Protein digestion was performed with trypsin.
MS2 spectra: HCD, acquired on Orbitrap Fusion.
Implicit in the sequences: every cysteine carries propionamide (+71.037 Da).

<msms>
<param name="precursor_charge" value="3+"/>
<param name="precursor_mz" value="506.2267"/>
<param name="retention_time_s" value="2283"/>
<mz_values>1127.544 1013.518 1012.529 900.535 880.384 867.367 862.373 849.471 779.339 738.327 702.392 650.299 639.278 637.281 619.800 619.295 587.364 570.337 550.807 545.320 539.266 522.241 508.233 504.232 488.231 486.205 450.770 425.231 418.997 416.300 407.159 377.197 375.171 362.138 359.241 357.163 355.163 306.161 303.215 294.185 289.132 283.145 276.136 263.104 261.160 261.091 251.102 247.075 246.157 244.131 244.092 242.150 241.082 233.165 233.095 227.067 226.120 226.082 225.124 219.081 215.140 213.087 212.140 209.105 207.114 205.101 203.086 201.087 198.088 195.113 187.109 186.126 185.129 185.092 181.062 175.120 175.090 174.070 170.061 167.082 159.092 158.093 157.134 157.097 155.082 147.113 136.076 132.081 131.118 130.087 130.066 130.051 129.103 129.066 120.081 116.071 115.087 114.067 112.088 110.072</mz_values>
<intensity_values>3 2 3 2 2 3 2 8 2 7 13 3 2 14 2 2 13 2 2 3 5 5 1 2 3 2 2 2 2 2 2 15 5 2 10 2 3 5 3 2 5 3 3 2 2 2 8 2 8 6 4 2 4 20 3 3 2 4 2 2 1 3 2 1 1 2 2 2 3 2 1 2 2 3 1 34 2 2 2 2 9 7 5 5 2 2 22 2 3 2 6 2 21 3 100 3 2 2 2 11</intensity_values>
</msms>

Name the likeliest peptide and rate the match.
1. KDMFQETMEAMR (firm)

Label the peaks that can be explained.
y1 = 175.120 | y2 = 306.161 | y3 = 377.197 | y5 = 637.281 | y6 = 738.327 | y7 = 867.367 | b2 = 244.131 | b3 = 375.171 | b4 = 522.241 | b5 = 650.299 | b6 = 779.339 | b7 = 880.384 | y1-NH3 = 158.093 | y2-NH3 = 289.132 | y4-H2O = 488.231 | b2-H2O = 226.120 | b3-H2O = 357.163 | b4-H2O = 504.232 | b7-H2O = 862.373 | internal AM-CO = 175.090 | internal EA = 201.087 | internal AM = 203.086 | internal TM-CO = 205.101 | internal DM-CO = 219.081 | internal TM = 233.095 | internal DM = 247.075 | internal ME = 261.091 | internal FQ = 276.136 | internal ETM = 362.138 | immonium R-NH3 = 112.088 | immonium F = 120.081

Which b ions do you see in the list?
b2, b3, b4, b5, b6 and b7.

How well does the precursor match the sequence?
Calculated m/z 506.2246 implies an error of +4.1 ppm.

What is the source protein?
Myosin-9 (MYH9, P35579), residues 316 to 327.